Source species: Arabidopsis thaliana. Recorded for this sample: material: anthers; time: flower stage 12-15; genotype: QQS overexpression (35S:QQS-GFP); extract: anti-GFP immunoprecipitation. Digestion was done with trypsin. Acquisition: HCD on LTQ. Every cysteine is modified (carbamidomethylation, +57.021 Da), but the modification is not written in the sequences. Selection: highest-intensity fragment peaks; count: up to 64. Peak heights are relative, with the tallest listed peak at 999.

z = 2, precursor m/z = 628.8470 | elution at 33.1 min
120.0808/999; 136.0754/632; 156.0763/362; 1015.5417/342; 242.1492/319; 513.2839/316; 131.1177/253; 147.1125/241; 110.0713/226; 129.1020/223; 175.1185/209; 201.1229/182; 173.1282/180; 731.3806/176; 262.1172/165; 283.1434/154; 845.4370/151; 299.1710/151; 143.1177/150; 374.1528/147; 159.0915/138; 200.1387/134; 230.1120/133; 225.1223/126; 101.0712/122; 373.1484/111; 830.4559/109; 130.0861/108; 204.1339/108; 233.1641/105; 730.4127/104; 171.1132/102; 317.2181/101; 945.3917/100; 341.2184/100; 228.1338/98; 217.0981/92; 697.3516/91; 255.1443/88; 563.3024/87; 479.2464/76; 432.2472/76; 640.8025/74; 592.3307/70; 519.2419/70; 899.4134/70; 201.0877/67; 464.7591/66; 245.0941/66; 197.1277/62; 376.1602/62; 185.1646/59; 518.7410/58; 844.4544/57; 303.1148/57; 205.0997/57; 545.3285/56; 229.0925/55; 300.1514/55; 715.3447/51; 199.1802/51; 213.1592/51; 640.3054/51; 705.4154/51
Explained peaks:
147.1125 y(1)
317.2181 y(3)
432.2472 y(4)
545.3285 y(5)
730.4127 y(7)
845.4370 y(8)
1015.5417 y(10)
242.1492 b(2)
299.1710 b(3)
129.1020 y(1)-18
130.0861 y(1)-17
563.3024 y(11)-18^2
225.1223 b(2)-17
101.0712 immonium Q
Rank 1: LQGIDGQLDGLK (confident, 99%)
Precursor mass error: +1.8 ppm
Explained intensity: 24%
Bond coverage: 8 of 11